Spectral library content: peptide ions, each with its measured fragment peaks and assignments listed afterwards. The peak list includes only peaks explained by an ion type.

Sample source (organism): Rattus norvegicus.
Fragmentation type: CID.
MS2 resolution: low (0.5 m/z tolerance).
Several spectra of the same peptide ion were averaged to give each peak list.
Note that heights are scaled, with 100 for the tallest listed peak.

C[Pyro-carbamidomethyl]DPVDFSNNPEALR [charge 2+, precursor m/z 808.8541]
288.3[9] <y2>
356.2[10] <b3>
359.3[12] <y3>
427.1[7] <a4>
455.0[21] <b4>
570.1[45] <b5>
571.2[6] <b5 M+1>
585.4[86] <y5>
586.4[11] <y5 M+1>
680.1[20] <y12^2>
699.4[27] <y6>
717.1[66] <b6>
718.1[12] <b6 M+1>
786.1[11] <b7-H2O>
795.3[7] <y7-H2O>
883.5[6] <y8-NH3>
900.4[100] <y8>
901.5[17] <y8 M+1>
1014.3[5] <b9-H2O>
1015.3[8] <b9-NH3>
1030.5[5] <y9-NH3>
1032.3[65] <b9>
1033.3[16] <b9 M+1>
1047.4[38] <y9>
1048.5[9] <y9 M+1>
1111.3[5] <b10-H2O>
1144.4[5] <y10-H2O>
1162.5[56] <y10>
1163.5[13] <y10 M+1>
1241.3[5] <b11-NH3>
1258.2[9] <b11>
1312.3[5] <b12-NH3>
1329.3[19] <b12>
1330.2[6] <b12 M+1>
1425.4[7] <b13-NH3>
1442.4[49] <b13>
1443.5[16] <b13 M+1>
Conf.: confident, 99%

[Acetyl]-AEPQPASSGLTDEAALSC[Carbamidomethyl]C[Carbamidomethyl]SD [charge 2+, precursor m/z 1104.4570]
541.1[21] <y4>
628.3[83] <y5>
629.2[20] <y5 M+1>
741.2[19] <y6>
812.2[20] <y7>
883.3[12] <y8>
1228.5[9] <y11>
1396.6[17] <b14>
1467.5[74] <b15>
1468.6[23] <b15 M+1>
1485.6[11] <y14>
1572.3[10] <y15>
1580.4[100] <b16>
1581.4[43] <b16 M+1>
1667.5[24] <b17>
1668.4[15] <b17 M+1>
1740.5[14] <y17>
1741.7[9] <y17 M+1>
Conf.: confident, 99%

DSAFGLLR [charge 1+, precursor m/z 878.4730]
458.3[2] <y4>
573.2[3] <b6-H2O>
686.4[2] <b7-H2O>
763.5[100] <y7>
764.4[11] <y7 M+1>
860.4[14] <p-H2O>
861.4[15] <p-NH3>
Conf.: confident, 99%

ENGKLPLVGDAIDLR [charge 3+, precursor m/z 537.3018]
258.7[5] <y4^2>
288.2[23] <y2>
371.3[6] <y7-H2O^2>
380.3[23] <y7^2>
403.2[87] <y3>
404.2[15] <y3 M+1>
412.2[6] <b4-NH3>
429.9[18] <y8^2>
446.2[15] <b9-NH3^2 or b9-H2O^2>
516.3[100] <y4>
517.3[23] <y4 M+1>
582.4[5] <y11-H2O^2>
587.4[29] <y5>
588.4[5] <y5 M+1>
591.3[5] <y11^2>
622.4[6] <b6-NH3>
684.1[6] <y13^2>
702.4[21] <y6>
703.4[6] <y6 M+1>
759.4[51] <y7>
760.4[17] <y7 M+1>
858.4[9] <y8>
Conf.: confident, 99%

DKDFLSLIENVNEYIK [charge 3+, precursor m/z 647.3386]
260.3[4] <y2>
423.4[11] <y3>
457.8[6] <b8-H2O^2>
466.9[18] <b8^2>
504.8[11] <y8^2>
531.3[17] <b9^2>
552.4[14] <y4>
553.5[5] <y4 M+1>
561.4[14] <y9^2>
588.4[10] <b10^2>
618.1[8] <y10^2>
619.4[21] <b5>
620.5[7] <b5 M+1>
637.9[34] <b11^2>
666.4[58] <y5>
667.4[14] <y5 M+1>
689.4[7] <b6-NH3>
694.9[6] <b12^2>
706.4[9] <b6>
759.4[15] <b13^2>
765.6[15] <y6>
819.5[35] <b7>
820.5[8] <b7 M+1>
862.5[8] <y7-NH3>
879.5[35] <y7>
880.4[14] <y7 M+1>
888.7[29] <b15-H2O^2>
897.7[100] <b15^2>
932.5[15] <b8>
933.5[5] <b8 M+1>
1008.5[30] <y8>
1009.6[10] <y8 M+1>
Conf.: confident, 99%